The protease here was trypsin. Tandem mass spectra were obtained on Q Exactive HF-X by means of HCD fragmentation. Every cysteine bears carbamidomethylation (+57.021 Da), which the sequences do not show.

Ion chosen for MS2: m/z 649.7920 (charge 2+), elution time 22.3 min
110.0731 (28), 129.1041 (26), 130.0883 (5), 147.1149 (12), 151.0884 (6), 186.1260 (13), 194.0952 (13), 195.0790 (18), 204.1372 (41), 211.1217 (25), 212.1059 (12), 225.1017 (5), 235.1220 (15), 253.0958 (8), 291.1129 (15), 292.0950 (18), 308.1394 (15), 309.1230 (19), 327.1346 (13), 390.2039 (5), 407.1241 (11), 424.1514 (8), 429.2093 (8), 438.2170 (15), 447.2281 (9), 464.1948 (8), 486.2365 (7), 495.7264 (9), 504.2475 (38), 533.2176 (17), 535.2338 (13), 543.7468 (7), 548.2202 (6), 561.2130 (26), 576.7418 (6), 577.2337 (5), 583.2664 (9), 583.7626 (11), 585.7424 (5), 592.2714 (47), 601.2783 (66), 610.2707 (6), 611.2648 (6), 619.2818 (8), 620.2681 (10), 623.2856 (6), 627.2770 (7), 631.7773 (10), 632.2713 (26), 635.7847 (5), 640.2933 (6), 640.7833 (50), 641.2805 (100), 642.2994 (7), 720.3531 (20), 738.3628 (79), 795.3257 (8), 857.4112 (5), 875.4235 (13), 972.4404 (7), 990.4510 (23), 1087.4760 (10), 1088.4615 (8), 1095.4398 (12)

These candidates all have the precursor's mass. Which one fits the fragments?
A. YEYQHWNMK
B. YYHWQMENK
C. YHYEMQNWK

Selected: B, YYHWQMENK. Number of matched b and y ions: 2 for A, 6 for B and 4 for C.

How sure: 0.85
Interpreted peaks:
110.0731,immonium H
129.1041,y1-H2O+
130.0883,y1-NH3+
147.1149,y1+
309.1230,b2-H2O+
327.1346,b2+
390.2039,y3+
464.1948,b3+
576.7418,b8++
632.2713,b4-H2O+
640.7833,precursor-H2O++
641.2805,precursor-NH3++
972.4404,y7+